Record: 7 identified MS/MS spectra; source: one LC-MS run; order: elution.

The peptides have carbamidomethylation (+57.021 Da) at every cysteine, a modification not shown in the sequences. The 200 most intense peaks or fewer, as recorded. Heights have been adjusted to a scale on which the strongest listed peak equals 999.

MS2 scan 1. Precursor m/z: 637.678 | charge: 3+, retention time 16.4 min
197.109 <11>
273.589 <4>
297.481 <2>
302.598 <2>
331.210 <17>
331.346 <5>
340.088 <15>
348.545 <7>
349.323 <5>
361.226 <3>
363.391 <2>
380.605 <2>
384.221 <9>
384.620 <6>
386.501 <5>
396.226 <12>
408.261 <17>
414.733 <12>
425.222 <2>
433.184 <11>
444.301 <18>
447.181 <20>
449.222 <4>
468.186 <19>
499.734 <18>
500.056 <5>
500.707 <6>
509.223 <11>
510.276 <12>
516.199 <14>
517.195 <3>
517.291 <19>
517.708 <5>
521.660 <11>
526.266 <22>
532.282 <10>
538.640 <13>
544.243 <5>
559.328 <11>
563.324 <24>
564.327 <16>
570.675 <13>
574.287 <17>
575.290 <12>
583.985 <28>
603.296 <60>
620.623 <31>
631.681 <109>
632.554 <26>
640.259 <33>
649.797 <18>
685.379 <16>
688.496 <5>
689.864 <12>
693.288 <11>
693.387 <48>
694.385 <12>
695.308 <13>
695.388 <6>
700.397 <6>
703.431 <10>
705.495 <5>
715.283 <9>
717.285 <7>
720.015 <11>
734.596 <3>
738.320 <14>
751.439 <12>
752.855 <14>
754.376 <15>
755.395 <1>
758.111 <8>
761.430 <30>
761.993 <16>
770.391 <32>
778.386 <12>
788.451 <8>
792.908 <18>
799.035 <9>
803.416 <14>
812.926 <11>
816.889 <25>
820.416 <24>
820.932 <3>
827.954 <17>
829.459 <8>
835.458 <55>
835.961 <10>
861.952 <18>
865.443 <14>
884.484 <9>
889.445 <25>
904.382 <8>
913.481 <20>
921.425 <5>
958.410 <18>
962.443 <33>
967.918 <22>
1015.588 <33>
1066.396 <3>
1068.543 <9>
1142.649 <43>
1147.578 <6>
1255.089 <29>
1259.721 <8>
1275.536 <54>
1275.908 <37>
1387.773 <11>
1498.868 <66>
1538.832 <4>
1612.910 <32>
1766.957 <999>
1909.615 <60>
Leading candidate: GSPGNIKDQPRPAFSAIR
Estimated probability: 0.90
Monoisotopic mass: 1910.0122 Da; Matched intensity: 51%
Fragment ions: y7 at 761.430; y10 +QPR at 1142.649; y12 2+ +KD at 693.387; y13 +I at 1498.868; y14 +N at 1612.910; y15 2+ +G at 835.458; y16 +P at 1766.957; b6 at 526.266; b9 2+ +KDQ at 449.222; y10-NH3 2+ at 563.324; b16-H2O 2+ at 803.416; p-H2O 3+ at 631.681; y15 2+ isotope at 835.961

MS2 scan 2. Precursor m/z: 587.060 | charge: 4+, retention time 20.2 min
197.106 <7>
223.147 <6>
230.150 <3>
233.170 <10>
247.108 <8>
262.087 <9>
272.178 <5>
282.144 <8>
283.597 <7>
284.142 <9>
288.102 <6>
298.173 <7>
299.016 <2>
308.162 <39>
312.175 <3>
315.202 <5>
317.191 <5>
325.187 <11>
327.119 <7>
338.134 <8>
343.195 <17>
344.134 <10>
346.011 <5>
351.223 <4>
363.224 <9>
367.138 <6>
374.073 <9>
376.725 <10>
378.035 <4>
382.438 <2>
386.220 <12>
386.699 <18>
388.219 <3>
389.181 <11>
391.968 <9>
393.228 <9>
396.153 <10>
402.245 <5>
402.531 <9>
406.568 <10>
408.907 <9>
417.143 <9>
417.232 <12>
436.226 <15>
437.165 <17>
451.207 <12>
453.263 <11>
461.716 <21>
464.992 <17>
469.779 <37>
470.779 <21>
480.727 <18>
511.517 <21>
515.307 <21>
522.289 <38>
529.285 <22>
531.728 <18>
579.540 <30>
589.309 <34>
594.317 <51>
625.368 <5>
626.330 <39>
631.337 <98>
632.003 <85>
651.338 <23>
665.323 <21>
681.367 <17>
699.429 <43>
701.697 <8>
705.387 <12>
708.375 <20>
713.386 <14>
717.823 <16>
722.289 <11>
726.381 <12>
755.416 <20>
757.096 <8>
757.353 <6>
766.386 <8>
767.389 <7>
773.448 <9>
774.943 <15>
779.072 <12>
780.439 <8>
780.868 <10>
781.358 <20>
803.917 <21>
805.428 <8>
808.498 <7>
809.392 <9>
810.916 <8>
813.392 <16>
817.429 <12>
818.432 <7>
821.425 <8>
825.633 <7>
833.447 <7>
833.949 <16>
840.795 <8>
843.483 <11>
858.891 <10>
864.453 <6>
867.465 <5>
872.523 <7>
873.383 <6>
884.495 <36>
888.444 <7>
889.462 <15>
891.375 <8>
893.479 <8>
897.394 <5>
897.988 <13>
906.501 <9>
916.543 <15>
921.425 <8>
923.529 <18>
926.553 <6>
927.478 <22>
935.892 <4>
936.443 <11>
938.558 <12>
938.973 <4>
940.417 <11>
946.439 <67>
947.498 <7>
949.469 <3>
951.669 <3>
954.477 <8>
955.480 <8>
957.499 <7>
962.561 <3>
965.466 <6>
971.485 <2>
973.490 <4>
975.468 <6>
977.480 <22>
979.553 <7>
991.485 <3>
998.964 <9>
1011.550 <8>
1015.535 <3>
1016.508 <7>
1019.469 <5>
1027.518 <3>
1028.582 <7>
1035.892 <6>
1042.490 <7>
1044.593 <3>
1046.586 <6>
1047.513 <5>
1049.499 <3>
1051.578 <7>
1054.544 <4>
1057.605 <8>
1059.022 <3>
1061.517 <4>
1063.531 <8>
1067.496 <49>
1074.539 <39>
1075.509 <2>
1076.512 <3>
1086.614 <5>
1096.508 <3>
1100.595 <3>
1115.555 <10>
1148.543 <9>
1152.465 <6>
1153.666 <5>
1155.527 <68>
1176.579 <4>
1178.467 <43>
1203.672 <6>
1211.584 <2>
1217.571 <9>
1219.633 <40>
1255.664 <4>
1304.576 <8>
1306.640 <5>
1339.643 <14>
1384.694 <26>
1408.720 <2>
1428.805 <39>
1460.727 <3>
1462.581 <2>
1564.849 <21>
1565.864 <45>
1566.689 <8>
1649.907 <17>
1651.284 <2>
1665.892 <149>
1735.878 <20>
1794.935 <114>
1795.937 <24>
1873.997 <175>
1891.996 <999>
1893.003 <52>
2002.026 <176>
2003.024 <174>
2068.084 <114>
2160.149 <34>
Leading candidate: (pyro)-QLTQPETHFGREPAAAISRPR
Estimated probability: 0.90
Monoisotopic mass: 2344.2036 Da; Matched intensity: 50%
Fragment ions: y4 at 515.307; y6 +AI at 699.429; y9 +PAA at 938.558; y9 2+ at 469.779; y14 at 1564.849; y14 3+ at 522.289; y15 +T at 1665.892; y15 2+ at 833.447; y16 +E at 1794.935; y17 +P at 1891.996; y17 3+ at 631.337; y13-H2O 2+ at 705.387; y16-NH3 2+ at 889.462; y17-H2O at 1873.997; y18-H2O at 2002.026; b3-H2O at 308.162; b4-H2O at 436.226; b8-NH3 2+ at 451.207; y16 isotope at 1795.937; y17 isotope at 1893.003; y18-H2O isotope at 2003.024

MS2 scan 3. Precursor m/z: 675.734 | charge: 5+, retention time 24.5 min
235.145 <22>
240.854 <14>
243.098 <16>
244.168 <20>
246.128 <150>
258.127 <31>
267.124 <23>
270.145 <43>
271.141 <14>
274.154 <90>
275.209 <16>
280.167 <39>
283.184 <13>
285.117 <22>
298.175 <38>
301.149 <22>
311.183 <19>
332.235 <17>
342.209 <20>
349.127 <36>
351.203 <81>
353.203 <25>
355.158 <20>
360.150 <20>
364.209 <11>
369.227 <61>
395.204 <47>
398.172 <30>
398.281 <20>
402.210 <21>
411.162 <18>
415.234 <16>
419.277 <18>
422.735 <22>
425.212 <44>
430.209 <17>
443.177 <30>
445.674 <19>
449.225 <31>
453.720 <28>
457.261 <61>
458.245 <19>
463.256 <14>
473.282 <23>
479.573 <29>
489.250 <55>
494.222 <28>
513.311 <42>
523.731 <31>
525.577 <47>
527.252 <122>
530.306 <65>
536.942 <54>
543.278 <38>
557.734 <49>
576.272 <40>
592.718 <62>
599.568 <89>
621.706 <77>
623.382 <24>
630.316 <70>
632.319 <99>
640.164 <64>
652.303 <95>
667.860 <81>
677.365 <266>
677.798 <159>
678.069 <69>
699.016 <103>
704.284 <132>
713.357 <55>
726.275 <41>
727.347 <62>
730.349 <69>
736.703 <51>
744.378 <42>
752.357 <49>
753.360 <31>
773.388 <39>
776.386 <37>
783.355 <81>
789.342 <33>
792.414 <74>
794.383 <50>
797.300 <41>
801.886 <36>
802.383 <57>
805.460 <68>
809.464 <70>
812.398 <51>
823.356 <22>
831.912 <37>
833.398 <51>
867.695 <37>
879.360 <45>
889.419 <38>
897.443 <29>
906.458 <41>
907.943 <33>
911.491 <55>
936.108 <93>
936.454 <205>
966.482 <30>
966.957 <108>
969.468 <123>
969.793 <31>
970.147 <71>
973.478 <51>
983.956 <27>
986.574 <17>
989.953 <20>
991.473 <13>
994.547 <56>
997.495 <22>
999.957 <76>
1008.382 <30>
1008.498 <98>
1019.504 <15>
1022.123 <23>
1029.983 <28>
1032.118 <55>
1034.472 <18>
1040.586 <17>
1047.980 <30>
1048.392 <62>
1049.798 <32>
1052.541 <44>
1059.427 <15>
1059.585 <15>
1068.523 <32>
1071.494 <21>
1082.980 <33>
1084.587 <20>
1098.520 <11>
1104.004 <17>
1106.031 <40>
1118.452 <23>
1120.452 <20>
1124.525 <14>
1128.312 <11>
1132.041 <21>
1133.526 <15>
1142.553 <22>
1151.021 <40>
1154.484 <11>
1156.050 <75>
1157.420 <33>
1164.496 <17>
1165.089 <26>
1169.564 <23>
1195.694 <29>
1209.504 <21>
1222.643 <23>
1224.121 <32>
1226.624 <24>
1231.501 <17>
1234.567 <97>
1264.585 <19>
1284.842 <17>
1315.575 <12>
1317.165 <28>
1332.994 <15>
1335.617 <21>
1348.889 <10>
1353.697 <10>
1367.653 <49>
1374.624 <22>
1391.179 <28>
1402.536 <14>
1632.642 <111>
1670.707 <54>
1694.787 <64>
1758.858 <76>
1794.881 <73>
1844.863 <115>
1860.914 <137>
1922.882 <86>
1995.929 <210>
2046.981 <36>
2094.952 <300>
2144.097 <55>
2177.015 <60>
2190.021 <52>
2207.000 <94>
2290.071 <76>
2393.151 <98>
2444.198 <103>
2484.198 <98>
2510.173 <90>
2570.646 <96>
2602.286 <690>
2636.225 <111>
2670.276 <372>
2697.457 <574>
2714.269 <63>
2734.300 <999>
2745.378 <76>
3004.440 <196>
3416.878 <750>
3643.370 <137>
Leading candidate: CLPVTAPENGKIVSSAM(ox)EPDREYHFGQAVR
Estimated probability: 0.90
Monoisotopic mass: 3373.6183 Da; Matched intensity: 14%
Fragment ions: y4 at 473.282; y5 +G at 530.306; y6 +F at 677.365; y8 2+ +YH at 489.250; y13 2+ at 802.383; y17 at 1995.929; y18 +V at 2094.952; y18 2+ at 1047.980; y21 +GKI at 2393.151; y23 +EN at 2636.225; y27 at 3004.440; b28 3+ at 1034.472; y16-CH4SO at 1844.863; y17-NH3 2+ at 989.953; y19-H2O at 2190.021; b12-NH3 2+ at 632.319; a2 at 246.128

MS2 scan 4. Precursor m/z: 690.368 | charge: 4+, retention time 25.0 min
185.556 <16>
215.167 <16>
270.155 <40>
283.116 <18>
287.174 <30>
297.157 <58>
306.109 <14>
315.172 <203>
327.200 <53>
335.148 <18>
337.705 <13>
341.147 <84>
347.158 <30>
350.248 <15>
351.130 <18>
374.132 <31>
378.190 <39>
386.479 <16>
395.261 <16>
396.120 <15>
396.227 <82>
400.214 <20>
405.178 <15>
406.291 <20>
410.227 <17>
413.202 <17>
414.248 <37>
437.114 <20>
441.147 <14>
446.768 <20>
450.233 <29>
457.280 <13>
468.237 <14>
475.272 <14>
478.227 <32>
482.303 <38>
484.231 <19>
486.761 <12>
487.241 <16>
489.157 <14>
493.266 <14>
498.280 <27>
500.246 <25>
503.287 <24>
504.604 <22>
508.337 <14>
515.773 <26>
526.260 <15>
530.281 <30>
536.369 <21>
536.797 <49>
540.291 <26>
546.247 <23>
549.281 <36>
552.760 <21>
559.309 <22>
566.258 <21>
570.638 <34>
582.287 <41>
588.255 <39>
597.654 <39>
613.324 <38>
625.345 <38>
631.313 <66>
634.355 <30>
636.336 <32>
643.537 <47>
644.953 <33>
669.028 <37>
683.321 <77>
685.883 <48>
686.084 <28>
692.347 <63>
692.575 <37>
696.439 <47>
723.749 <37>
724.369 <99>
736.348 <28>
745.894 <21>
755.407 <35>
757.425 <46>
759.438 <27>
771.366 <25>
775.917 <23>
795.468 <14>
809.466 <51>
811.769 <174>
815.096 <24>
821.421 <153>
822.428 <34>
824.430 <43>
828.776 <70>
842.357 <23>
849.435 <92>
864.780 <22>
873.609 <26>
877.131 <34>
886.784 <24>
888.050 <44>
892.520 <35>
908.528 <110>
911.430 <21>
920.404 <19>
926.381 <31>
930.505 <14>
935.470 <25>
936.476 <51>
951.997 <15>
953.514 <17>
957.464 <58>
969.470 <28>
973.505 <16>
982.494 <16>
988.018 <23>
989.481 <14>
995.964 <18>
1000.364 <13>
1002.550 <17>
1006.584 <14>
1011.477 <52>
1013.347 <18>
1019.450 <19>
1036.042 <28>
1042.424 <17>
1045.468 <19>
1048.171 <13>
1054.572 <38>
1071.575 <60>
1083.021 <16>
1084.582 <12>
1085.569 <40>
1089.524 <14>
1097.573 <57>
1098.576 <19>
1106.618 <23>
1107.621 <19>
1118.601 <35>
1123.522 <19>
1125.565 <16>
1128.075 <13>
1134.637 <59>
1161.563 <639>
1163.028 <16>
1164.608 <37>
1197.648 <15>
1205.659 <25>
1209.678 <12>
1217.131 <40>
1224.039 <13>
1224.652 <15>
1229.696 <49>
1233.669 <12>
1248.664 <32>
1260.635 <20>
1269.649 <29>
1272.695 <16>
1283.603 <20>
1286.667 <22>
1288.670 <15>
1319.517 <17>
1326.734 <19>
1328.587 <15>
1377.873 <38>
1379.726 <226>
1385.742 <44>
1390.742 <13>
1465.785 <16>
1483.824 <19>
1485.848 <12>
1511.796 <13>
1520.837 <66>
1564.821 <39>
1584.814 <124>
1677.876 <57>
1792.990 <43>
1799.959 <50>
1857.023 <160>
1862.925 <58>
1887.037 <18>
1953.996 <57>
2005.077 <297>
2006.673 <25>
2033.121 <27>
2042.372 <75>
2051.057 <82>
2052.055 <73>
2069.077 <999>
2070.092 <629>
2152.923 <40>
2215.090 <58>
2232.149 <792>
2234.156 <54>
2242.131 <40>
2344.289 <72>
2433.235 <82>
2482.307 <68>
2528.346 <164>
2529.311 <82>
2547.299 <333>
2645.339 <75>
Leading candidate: LVNSLYPDGSKPVKVPENPPSM(ox)VFK
Estimated probability: 0.99
Monoisotopic mass: 2757.4411 Da; Matched intensity: 50%
Fragment ions: y4 at 540.291; y6 +PS at 724.369; y7 +P at 821.421; y8 +N at 935.470; y8 2+ at 468.237; y10 +PE at 1161.563; y11 +V at 1260.635; y14 +PVK at 1584.814; y16 +SK at 1799.959; y17 +G at 1857.023; y19 +PD at 2069.077; y20 +Y at 2232.149; y23 3+ +NSL at 849.435; y24 +V at 2645.339; b3 +LVN at 327.200; b12 2+ at 636.336; b13 2+ +V at 685.883; y7-CH4SO at 757.425; y14-CH4SO at 1520.837; y17-CH4SO at 1792.990; y18-H2O at 1953.996; y19-CH4SO at 2005.077; y19-H2O at 2051.057; y20-NH3 at 2215.090; y21-NH3 2+ at 1164.608; y23-CH4SO at 2482.307; y23-NH3 at 2529.311; b4-H2O at 396.227; p 2+ at 1379.726; internal PEN at 341.147; internal NSLY at 478.227; internal PDGSKP at 582.287; y7 isotope at 822.428; y19-H2O isotope at 2052.055; y19 isotope at 2070.092

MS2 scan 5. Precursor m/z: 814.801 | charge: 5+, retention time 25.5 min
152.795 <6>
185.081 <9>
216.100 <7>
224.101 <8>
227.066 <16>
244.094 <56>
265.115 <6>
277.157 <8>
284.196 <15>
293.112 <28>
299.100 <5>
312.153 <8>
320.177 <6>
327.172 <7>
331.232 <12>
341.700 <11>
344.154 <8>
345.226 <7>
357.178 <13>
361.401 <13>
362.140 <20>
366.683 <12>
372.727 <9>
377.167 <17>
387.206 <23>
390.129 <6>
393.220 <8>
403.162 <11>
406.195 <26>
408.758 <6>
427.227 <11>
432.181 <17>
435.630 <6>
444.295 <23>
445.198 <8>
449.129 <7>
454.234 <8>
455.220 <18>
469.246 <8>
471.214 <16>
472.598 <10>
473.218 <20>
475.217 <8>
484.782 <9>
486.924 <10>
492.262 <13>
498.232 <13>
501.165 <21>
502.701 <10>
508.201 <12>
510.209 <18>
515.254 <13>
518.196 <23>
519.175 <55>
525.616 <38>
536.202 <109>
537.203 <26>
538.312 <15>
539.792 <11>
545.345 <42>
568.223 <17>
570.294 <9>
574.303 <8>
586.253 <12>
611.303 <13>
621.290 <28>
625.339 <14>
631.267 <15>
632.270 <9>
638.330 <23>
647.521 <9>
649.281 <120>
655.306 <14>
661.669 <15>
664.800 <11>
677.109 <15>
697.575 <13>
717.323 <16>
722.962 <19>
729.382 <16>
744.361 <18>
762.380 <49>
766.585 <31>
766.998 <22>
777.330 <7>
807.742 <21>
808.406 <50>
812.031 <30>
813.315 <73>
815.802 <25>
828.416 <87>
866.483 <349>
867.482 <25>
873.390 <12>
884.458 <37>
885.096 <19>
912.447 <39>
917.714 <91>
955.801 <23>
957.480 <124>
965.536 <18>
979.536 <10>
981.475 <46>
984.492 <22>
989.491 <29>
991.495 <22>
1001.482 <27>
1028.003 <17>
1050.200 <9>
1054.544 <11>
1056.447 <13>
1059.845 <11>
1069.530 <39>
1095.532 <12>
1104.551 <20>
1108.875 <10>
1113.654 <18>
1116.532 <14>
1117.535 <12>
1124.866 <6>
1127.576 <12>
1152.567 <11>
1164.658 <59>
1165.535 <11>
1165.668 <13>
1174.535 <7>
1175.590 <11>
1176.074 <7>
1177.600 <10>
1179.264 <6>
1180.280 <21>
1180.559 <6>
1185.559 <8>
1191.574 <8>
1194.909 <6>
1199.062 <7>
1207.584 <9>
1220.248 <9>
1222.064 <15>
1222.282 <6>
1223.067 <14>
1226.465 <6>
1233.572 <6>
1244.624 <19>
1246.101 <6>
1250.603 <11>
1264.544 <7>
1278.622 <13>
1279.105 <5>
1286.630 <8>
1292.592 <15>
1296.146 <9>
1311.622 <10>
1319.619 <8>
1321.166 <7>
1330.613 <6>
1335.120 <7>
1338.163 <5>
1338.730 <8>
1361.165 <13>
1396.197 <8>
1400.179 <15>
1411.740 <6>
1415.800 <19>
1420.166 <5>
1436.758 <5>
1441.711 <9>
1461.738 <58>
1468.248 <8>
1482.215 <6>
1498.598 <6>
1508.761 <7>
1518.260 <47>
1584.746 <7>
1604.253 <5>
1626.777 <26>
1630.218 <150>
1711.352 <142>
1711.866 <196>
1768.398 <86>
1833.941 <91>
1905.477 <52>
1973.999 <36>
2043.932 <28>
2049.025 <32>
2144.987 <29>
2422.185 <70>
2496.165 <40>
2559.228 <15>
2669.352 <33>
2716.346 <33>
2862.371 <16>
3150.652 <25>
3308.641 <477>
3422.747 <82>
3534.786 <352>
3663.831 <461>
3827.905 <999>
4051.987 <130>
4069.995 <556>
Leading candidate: DQYELLCLDNTRKPVDEYKDCHLAQVPSHTVVAR
Estimated probability: 0.90
Monoisotopic mass: 4068.9786 Da; Matched intensity: 46%
Fragment ions: y3 +VAR at 345.226; y4 +V at 444.295; y5 +T at 545.345; y6 2+ +H at 341.700; y8 +PS at 866.483; y9 +V at 965.536; y11 +AQ at 1164.658; y14 3+ +CHL at 525.616; y21 3+ at 807.742; y26 2+ at 1518.260; y27 3+ +L at 1050.200; y28 +C at 3308.641; y29 2+ +L at 1711.352; y30 +L at 3534.786; y31 +E at 3663.831; b2 +DQ at 244.094; b4 +YE at 536.202; b5 +L at 649.281; b6 +L at 762.380; b10 at 1264.544; b20 at 2496.165; y10-H2O 2+ at 538.312; y19-NH3 2+ at 1104.551; y32-NH3 2+ at 1905.477; b2-NH3 at 227.066; b3-NH3 at 390.129; b4-H2O at 518.196; b4-NH3 at 519.175; b5-H2O at 631.267; b6-H2O at 744.361; b21-H2O 2+ at 1319.619; a2 at 216.100; a5 at 621.290; p at 4069.995; internal LLC at 387.206; b4 isotope at 537.203; b5-H2O isotope at 632.270; y8 isotope at 867.482; y11 isotope at 1165.668; y29 2+ isotope at 1711.866

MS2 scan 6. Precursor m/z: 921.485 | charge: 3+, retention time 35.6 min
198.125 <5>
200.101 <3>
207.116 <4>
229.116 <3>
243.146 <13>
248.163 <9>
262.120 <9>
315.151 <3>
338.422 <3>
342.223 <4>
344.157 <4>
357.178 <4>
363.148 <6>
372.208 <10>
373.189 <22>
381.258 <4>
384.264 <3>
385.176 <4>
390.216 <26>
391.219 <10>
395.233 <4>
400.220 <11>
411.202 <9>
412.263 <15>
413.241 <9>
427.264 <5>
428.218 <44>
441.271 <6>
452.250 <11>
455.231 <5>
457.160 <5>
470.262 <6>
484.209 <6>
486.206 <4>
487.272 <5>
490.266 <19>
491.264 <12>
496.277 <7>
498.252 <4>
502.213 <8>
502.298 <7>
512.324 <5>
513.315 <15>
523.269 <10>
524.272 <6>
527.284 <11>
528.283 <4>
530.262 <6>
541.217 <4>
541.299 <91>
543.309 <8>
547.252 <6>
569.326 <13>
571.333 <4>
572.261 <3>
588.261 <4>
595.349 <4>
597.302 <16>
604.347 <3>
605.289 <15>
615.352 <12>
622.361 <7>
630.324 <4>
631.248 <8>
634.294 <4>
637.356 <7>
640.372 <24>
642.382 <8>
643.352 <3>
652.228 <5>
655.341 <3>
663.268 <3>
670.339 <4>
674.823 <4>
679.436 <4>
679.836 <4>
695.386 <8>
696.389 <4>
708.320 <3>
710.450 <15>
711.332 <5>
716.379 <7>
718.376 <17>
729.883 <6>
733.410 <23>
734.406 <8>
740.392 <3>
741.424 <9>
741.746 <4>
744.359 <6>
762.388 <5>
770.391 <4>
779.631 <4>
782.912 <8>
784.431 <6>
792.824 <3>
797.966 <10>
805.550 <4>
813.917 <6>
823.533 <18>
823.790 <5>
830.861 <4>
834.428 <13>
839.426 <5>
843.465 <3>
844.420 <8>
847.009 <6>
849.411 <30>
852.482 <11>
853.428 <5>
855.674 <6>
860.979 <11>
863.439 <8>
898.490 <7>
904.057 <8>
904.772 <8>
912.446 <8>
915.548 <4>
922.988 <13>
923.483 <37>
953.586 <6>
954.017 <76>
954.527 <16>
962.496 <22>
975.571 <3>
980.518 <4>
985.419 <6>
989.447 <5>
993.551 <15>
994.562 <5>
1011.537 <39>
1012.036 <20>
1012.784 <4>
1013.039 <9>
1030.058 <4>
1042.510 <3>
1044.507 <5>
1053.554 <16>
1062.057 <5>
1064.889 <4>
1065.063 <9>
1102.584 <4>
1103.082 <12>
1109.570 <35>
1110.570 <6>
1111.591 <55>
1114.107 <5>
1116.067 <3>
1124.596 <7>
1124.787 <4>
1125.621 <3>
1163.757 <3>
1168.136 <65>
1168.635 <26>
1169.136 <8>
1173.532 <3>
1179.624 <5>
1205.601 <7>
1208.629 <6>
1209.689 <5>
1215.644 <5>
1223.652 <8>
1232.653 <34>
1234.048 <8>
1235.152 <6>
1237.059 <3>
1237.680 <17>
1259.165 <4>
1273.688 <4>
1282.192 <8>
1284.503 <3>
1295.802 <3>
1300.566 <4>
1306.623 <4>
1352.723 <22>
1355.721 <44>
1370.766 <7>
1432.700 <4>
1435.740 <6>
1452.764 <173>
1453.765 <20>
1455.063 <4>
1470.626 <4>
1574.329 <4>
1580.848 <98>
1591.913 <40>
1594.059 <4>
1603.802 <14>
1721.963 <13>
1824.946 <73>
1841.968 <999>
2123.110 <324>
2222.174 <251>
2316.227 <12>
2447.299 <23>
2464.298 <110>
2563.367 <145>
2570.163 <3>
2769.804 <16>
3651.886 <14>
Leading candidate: AQVEIVTDGEEPAEMIQVLGPKPALK
Estimated probability: 0.90
Monoisotopic mass: 2761.4572 Da; Matched intensity: 38%
Fragment ions: y7 at 710.450; y8 +L at 823.533; y11 +IQV at 1163.757; y15 at 1591.913; y16 2+ +E at 860.979; y18 2+ +GE at 954.017; y19 2+ +D at 1011.537; y20 +T at 2123.110; y20 2+ at 1062.057; y21 +V at 2222.174; y21 2+ at 1111.591; y22 2+ +I at 1168.136; y23 +E at 2464.298; y23 2+ at 1232.653; y24 +V at 2563.367; y24 2+ at 1282.192; b2 +AQ at 200.101; b4 +VE at 428.218; b5 +I at 541.299; b6 +V at 640.372; b7 +T at 741.424; b10 +DGE at 1042.510; y16-NH3 2+ at 852.482; y20-NH3 2+ at 1053.554; y21-H2O 2+ at 1102.584; y21-NH3 2+ at 1103.082; y23-NH3 at 2447.299; y23-H2O 2+ at 1223.652; y24-NH3 2+ at 1273.688; b6-H2O at 622.361; b8-NH3 at 839.426; a4 at 400.220; internal VE at 229.116; internal QVE at 357.178; internal MIQ at 373.189; internal VEIV at 441.271; internal QVEI at 470.262; y18 2+ isotope at 954.527; y19 2+ isotope at 1012.036; y22 2+ isotope at 1168.635; y22 2+ 2nd isotope at 1169.136

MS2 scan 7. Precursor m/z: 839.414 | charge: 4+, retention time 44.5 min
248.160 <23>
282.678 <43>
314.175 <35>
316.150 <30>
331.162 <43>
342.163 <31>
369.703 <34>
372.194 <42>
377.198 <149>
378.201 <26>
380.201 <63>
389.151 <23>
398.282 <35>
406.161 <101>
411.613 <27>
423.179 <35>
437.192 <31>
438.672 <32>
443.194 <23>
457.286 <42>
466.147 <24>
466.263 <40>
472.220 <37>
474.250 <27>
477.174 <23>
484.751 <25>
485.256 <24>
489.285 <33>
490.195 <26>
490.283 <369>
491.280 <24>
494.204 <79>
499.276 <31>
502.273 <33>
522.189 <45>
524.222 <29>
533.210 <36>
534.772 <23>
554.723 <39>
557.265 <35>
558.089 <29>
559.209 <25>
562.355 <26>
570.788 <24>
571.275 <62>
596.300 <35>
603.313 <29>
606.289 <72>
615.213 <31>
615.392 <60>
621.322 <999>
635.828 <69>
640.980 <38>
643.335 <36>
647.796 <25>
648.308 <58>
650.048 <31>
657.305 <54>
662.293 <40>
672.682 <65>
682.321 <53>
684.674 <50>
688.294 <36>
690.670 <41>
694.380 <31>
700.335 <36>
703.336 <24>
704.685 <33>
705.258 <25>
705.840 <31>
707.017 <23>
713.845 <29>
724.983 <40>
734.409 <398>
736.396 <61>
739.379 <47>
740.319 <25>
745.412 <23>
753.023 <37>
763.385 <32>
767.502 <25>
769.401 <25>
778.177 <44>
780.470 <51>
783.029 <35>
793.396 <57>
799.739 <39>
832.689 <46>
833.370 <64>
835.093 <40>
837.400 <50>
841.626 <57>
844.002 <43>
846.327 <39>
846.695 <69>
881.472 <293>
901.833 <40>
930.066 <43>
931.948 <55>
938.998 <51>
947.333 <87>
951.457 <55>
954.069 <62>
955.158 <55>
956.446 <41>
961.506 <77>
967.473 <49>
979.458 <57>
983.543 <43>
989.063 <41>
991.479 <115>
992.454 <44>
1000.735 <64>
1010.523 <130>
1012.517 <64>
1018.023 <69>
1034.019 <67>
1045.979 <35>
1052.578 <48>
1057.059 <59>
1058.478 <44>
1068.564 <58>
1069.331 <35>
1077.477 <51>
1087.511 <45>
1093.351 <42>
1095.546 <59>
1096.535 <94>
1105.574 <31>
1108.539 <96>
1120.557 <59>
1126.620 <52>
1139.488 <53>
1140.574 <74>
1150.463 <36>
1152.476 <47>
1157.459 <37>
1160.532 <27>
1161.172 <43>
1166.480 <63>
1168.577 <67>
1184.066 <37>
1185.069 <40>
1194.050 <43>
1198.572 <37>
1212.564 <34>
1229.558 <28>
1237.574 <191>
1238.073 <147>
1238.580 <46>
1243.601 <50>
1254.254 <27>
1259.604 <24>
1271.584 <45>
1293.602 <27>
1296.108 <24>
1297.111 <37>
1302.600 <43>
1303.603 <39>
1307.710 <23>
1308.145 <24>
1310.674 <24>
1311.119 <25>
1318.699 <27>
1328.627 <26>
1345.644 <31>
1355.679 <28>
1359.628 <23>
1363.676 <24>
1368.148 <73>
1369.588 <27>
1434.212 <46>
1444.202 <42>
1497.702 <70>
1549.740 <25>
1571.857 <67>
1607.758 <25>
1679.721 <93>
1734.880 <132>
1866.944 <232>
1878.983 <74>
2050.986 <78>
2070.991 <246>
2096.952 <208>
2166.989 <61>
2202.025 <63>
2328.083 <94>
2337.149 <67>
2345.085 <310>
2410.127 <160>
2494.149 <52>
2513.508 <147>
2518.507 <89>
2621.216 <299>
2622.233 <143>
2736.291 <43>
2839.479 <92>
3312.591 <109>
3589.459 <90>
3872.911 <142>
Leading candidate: VIEHIM(ox)EDLDTNADKQLSFEEFIMLMAR
Estimated probability: 0.90
Monoisotopic mass: 3353.5982 Da; Matched intensity: 34%
Fragment ions: y3 +MAR at 377.198; y4 +L at 490.283; y5 +M at 621.322; y6 +I at 734.409; y7 +F at 881.472; y8 +E at 1010.523; b6 at 739.379; b9 +EDL at 1096.535; b10 2+ +D at 606.289; b12 2+ +TN at 713.845; b13 +A at 1497.702; b17 2+ at 991.479; b19 2+ +SF at 1108.539; b20 +E at 2345.085; b21 2+ +E at 1237.574; b22 +F at 2621.216; b22 2+ at 1311.119; y11-H2O at 1355.679; b11-H2O 2+ at 647.796; b18-H2O at 2050.986; b20-NH3 at 2328.083; b22-NH3 2+ at 1302.600; internal FEE at 406.161; y3 isotope at 378.201; b21 2+ isotope at 1238.073; b21 2+ 2nd isotope at 1238.580; b22 isotope at 2622.233

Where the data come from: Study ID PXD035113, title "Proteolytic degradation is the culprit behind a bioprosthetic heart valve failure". The origin of the sample is Homo sapiens. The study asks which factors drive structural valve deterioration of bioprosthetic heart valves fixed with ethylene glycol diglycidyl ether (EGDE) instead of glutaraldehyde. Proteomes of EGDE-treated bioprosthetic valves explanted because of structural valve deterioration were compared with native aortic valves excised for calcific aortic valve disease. The digestion used trypsin. Instrument for these spectra: maXis.